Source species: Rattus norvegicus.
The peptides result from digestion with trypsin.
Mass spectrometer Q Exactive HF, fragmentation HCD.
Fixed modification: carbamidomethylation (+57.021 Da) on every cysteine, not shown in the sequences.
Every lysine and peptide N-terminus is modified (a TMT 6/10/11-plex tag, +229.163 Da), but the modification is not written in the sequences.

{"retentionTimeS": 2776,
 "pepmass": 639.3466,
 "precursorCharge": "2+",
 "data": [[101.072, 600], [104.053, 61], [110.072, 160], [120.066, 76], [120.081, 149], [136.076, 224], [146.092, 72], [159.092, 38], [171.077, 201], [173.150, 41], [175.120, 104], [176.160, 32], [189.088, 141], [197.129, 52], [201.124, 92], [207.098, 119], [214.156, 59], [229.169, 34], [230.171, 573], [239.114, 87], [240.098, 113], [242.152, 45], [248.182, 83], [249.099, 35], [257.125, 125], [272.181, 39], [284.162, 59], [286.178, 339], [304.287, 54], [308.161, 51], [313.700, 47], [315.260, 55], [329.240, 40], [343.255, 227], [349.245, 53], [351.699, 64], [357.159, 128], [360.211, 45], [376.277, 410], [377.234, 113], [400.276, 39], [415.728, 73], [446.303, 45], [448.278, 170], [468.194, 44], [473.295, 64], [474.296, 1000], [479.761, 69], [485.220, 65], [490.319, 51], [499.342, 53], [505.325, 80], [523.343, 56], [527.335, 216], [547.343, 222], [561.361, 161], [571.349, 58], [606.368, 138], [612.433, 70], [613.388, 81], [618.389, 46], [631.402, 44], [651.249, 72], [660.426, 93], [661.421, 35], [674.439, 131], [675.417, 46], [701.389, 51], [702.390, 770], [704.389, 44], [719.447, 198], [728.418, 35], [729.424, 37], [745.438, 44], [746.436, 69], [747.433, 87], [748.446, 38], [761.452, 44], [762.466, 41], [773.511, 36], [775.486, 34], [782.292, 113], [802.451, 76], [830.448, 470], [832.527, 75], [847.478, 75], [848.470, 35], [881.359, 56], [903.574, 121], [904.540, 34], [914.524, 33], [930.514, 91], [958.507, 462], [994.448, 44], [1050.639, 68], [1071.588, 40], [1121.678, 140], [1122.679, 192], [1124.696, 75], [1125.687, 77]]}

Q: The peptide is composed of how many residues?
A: Number of residues: 9.

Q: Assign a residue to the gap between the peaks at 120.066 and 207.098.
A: A residue mass of 87.032, that of serine (S), matches the observed gap of 87.032.

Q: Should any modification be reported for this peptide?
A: Modifications to report: none.

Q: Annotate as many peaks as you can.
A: 101.072 (imm(Q)); 104.053 (imm(M)); 120.066 (y1); 189.088 (y2-H2O); 207.098 (y2); 230.171 (tag ion); 315.260 (a1); 343.255 (b1); 357.159 (internal PMQ); 446.303 (a2); 474.296 (b2); 485.220 (internal PMQQ); 571.349 (b3); 702.390 (b4); 802.451 (a5); 830.448 (b5); 930.514 (a6); 958.507 (b6); 1071.588 (b7)

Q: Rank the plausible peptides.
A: {"LMPMQQIST": 0.99}

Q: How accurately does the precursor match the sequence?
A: The deviation from the calculated m/z of 639.3434 is +5.0 ppm.

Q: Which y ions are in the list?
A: y1 and y2.